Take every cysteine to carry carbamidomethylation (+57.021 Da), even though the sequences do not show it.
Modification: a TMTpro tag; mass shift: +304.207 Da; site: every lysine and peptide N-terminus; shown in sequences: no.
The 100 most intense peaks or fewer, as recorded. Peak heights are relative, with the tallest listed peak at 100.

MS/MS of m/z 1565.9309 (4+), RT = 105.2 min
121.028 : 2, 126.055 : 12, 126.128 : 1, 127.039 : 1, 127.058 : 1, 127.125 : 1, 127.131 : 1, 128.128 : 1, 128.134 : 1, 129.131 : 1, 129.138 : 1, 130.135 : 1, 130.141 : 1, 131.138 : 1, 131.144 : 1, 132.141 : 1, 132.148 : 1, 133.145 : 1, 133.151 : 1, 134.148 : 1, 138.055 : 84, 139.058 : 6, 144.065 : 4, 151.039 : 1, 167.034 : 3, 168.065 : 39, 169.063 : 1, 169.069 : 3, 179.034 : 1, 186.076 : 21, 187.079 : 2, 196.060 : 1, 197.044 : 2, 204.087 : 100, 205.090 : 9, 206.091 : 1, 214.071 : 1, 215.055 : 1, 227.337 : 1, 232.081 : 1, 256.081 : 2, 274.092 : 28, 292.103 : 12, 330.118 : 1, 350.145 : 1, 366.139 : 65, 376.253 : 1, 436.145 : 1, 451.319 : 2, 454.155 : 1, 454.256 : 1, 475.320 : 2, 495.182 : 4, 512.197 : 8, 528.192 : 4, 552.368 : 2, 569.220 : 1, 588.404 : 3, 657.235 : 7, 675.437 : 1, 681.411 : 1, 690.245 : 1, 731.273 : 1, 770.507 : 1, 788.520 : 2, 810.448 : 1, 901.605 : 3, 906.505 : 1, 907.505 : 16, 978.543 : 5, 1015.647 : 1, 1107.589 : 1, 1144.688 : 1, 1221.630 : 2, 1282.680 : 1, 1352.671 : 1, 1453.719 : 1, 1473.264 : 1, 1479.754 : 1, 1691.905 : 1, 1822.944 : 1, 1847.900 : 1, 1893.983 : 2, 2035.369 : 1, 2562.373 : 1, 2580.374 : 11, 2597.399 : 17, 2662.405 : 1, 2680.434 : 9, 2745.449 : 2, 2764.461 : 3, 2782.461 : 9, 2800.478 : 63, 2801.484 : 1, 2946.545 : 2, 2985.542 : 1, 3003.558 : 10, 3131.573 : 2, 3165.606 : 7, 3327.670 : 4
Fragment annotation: 126.128 reporter, 127.125 reporter, 127.131 reporter, 128.128 reporter, 128.134 reporter, 129.131 reporter, 129.138 reporter, 130.135 reporter, 130.141 reporter, 131.138 reporter, 131.144 reporter, 132.141 reporter, 132.148 reporter, 133.145 reporter, 133.151 reporter, 134.148 reporter, 138.055 HexNAc fragment oxonium, 139.058 HexNAc fragment oxonium M+1, 144.065 HexNAc fragment oxonium, 168.065 HexNAc-2H2O oxonium, 169.069 HexNAc-2H2O oxonium M+1, 186.076 HexNAc-H2O oxonium, 187.079 HexNAc-H2O oxonium M+1, 204.087 HexNAc oxonium, 205.090 HexNAc oxonium M+1, 206.091 HexNAc oxonium M+2, 274.092 NeuAc-H2O oxonium, 292.103 NeuAc oxonium, 366.139 HexHexNAc oxonium, 376.253 b1, 451.319 y1, 475.320 b2, 512.197 HexHexNAcFuc oxonium, 528.192 Hex2HexNAc oxonium, 552.368 y2, 588.404 b3, 657.235 HexHexNAcNeuAc oxonium, 675.437 b4, 681.411 y3, 788.520 b5, 901.605 b6, 907.505 y5, 978.543 y6, 1107.589 y7, 1221.630 y8, 1453.719 y10, 2597.399 Y0, 2800.478 Y1, 2801.484 Y1 M+1, 2946.545 Y1+Fuc, 3003.558 Y2, 3165.606 Y3, 3327.670 Y4
Peptide candidates: {"AVISLLN(HexNAc6Hex7Fuc1NeuAc4)ETMNEAPEETK": "probable"}
Error: +2.8 ppm | Order not shown by the fragments: N7-E8, T9-M10, P14-E15

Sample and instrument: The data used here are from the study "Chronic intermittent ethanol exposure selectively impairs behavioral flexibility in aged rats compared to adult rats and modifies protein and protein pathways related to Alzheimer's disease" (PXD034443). The sample originates from Rattus norvegicus. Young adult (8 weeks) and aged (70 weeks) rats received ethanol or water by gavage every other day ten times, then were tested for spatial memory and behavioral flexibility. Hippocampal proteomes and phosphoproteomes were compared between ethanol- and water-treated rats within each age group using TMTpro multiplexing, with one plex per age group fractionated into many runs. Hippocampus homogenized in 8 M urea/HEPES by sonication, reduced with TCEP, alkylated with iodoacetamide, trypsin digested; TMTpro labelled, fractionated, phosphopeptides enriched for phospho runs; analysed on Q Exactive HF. Sample details: material: hippocampus; time: young adult (8 weeks old at start); tmt mix: ethanol gavage and water gavage rats; fraction: 18. Protein digestion was performed with trypsin. Acquisition was done on Q Exactive HF.